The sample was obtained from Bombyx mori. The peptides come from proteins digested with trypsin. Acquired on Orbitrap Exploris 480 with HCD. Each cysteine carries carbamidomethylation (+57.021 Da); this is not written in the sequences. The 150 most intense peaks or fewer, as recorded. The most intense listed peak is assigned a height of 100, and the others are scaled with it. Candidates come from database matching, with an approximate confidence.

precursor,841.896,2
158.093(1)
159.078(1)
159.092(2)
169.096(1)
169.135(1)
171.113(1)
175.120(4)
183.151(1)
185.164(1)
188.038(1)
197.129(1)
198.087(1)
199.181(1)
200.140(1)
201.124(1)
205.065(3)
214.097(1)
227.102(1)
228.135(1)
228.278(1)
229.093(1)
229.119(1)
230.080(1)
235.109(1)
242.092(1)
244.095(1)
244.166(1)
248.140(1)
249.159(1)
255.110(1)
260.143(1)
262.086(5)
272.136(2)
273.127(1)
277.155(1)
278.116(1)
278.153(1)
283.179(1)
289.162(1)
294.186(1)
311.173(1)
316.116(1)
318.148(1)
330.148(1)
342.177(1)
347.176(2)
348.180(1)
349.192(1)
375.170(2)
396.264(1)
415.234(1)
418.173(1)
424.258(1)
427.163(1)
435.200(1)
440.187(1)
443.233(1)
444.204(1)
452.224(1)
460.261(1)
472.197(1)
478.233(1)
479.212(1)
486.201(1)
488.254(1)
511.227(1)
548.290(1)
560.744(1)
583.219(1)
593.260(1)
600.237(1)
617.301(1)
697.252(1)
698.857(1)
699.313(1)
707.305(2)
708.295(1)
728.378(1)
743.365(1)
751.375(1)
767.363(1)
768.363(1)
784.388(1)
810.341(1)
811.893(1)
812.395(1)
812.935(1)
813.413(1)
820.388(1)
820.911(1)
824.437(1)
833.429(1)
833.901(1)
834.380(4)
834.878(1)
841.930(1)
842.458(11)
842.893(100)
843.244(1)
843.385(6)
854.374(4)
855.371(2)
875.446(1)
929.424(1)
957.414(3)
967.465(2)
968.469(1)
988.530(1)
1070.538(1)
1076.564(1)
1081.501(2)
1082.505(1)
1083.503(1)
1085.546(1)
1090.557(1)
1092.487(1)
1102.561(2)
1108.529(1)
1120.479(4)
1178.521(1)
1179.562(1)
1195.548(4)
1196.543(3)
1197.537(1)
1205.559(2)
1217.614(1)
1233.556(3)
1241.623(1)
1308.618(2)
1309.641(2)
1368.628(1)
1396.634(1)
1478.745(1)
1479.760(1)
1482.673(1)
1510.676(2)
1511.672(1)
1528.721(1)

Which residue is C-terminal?
K = lysine.

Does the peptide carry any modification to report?
Yes, the peptide is modified: oxidation on M2.

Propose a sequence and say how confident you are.
GM(ox)GLINNIFNDEAMK [near certain]

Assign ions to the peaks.
278.153 y_2
349.192 y_3
478.233 y_4
593.260 y_5
707.305 y_6
854.374 y_7
967.465 y_8
1081.501 y_9
1195.548 y_10
1308.618 y_11
1478.745 y_13
205.065 b_2
262.086 b_3
375.170 b_4
488.254 b_5
1205.559 b_11
260.143 y_2-H2O
1178.521 y_10-NH3
198.087 b_3-CH4SO
311.173 b_4-CH4SO
424.258 b_5-CH4SO
699.313 b_7-NH3
812.395 b_8-NH3
347.176 a_4
460.261 a_5
316.116 internal-DEA
318.148 internal-M(ox)GL
342.177 internal-INN
348.180 a_4 iso1
855.371 y_7 iso1
968.469 y_8 iso1
1082.505 y_9 iso1
1083.503 y_9 iso2
1196.543 y_10 iso1
1197.537 y_10 iso2
1479.760 y_13 iso1

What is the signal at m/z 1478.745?
The ion y_13 accounts for m/z 1478.745: the last 13 residues (GLINNIFNDEAMK), charge 1+.

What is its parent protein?
Amidophosphoribosyltransferase (A0A8R2R3B9), residues 114 to 128 (other genes whose proteins hold it: 2).

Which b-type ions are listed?
b2, b3, b4, b5 and b11.

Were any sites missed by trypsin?
No site was missed.